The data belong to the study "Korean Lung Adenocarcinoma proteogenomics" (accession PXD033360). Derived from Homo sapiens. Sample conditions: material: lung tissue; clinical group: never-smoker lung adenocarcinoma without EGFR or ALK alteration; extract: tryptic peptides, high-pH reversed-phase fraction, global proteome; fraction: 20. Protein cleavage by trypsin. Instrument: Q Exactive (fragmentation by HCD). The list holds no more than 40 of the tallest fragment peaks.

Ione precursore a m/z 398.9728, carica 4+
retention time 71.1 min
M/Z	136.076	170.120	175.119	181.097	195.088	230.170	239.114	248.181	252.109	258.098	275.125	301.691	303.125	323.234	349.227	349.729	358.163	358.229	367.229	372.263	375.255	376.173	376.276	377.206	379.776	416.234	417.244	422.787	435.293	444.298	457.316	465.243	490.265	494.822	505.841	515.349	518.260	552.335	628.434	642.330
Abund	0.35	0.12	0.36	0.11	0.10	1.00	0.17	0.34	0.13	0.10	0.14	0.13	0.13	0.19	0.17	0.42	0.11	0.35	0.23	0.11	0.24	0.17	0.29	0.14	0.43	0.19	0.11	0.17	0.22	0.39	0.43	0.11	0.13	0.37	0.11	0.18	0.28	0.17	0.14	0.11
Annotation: 230.17 intact tag, 239.11 b2, 303.13 b5(2+), 323.23 y3(2+), 358.16 b3-H2O, 376.17 b3, 376.28 y1, 379.78 y4(2+), 435.29 y5-H2O(2+), 444.30 y5(2+), 494.82 y6(2+), 515.35 y2-NH3, 552.34 y7(2+), 628.43 y3-NH3
Peptide candidates: {"THHNDTELIRK[TMT6plex]": 0.99}
PTMs: a TMT 6/10/11-plex tag on K11; Theoretical neutral mass: 1591.8633 Da; Error: -0.8 ppm; Bonds covered: 8 of 10; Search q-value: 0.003; Protein: GMP synthase [glutamine-hydrolyzing] (GMPS, P49915); Protein positions: 390-400; Organism: Homo sapiens